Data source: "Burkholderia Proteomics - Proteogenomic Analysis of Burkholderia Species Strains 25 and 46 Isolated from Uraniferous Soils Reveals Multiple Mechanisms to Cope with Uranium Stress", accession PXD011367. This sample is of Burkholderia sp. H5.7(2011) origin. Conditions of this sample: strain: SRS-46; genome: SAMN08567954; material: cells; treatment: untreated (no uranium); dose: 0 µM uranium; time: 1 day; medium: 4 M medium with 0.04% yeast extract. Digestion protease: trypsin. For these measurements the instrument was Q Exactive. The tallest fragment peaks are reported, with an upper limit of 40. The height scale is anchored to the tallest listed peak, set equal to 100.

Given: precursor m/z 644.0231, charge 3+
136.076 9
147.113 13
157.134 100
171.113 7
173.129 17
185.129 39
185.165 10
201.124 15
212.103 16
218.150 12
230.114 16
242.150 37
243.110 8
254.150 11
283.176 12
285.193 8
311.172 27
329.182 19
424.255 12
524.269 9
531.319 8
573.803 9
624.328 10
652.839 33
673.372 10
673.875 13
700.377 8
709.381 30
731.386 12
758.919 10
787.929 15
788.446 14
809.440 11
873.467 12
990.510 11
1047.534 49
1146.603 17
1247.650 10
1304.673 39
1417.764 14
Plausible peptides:
1. ALGATVIGTVGSDEKAELAK (very strong, 99%)
Elemental formula: C83H144N22O30
Theoretical neutral mass: 1929.0419 Da
Error: +2.9 ppm
Backbone bonds with an ion: 14 of 19
Neutral mass: 1929.047 Da
Fragment assignments: 147.113 is y1 | 218.150 is y2 | 531.319 is y5 | 788.446 is y7 | 990.510 is y9 | 1047.534 is y10 | 524.269 is y10++ | 1146.603 is y11 | 573.803 is y11++ | 1247.650 is y12 | 624.328 is y12++ | 1304.673 is y13 | 652.839 is y13++ | 1417.764 is y14 | 709.381 is y14++ | 758.919 is y15++ | 809.440 is y16++ | 873.467 is y18++ | 185.129 is b2 | 242.150 is b3 | 700.377 is b15++ | 201.124 is y2-NH3 | 157.134 is a2 | 171.113 is internal LG | 212.103 is internal GAT-H2O | 230.114 is internal GAT | 311.172 is internal EKA-H2O | 329.182 is internal EKA